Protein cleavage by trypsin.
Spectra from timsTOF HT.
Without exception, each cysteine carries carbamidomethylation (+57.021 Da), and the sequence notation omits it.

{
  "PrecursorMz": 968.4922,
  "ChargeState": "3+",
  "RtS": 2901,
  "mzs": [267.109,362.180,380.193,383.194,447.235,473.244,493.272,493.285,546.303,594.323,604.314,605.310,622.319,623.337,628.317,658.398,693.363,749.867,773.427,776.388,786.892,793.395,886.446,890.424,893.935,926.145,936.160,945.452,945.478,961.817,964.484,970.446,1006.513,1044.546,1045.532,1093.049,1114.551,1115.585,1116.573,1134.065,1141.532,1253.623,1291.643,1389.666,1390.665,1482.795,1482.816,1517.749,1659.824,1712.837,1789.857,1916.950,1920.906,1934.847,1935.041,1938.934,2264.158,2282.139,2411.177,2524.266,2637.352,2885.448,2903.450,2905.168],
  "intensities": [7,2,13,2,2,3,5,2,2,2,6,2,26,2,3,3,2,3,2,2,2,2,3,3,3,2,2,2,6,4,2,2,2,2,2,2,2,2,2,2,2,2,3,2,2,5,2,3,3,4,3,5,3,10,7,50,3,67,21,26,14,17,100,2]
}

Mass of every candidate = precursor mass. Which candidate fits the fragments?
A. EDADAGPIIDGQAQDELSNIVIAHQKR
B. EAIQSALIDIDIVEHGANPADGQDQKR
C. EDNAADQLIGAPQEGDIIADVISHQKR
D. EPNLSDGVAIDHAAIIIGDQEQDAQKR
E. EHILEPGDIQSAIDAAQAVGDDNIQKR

E, namely EHILEPGDIQSAIDAAQAVGDDNIQKR. How many b and y ions match? 0 for A, 2 for B, 1 for C, 1 for D and 18 for E.

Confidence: secure
Fragment ions:
658.398 y5
773.427 y6
945.478 y8
473.244 y8++
1044.546 y9
1115.585 y10
693.363 y13++
886.446 y17++
1093.049 y21++
2282.139 y22
2411.177 y23
2524.266 y24
2637.352 y25
267.109 b2
380.193 b3
493.272 b4
622.319 b5
776.388 b7
1253.623 y24-H2O++
362.180 b3-H2O
604.314 b5-H2O
1114.551 b10-H2O
786.892 b15-NH3++
594.323 a5
2903.450 prec
383.194 internal PGDI